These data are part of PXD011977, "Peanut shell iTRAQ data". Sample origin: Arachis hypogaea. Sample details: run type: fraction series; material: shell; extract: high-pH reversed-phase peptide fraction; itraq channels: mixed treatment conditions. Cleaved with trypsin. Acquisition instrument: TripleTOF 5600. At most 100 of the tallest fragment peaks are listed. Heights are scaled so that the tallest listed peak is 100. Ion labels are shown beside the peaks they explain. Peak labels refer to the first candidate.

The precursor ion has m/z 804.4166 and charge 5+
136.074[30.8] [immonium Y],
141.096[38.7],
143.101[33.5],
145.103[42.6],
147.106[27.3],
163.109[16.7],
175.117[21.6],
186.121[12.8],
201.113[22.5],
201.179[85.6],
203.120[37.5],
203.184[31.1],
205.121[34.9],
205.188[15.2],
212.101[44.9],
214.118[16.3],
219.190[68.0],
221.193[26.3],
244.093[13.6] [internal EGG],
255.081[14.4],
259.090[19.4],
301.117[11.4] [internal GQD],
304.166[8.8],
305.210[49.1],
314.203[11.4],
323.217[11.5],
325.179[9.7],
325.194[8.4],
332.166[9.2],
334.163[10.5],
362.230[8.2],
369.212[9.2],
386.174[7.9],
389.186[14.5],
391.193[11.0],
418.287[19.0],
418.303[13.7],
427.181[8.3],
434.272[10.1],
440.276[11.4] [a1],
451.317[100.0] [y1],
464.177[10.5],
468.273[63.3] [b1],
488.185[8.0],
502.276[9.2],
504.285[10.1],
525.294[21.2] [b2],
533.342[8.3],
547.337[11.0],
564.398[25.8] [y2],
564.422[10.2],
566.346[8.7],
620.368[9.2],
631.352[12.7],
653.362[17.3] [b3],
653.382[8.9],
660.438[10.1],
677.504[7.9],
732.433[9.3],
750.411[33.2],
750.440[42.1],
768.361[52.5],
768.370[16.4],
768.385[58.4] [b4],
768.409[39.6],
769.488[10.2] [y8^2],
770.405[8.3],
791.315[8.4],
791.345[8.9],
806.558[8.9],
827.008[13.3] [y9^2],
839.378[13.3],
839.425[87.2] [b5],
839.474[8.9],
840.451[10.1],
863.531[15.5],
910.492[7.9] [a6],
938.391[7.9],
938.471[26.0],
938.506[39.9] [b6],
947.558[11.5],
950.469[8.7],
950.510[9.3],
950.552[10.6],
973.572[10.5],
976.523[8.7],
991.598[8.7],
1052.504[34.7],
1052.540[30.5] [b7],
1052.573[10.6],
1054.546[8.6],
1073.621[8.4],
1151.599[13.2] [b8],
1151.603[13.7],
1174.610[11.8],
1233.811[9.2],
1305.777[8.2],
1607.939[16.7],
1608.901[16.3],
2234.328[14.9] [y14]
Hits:
1. (+304.21)-YGQDAVNVGDEGGFAPNIQEN(+0.98)K(+304.21)EGLELLK(+304.21): fair, 75%
2. (+304.21)-YGQDAVNVGDEGGFAPNIQENK(+304.21)EGLELLK(+304.21) selected as M+1: speculative, 5%
3. anything else: speculative, 20%
Deamidation and a 13C precursor both add about 1 Da.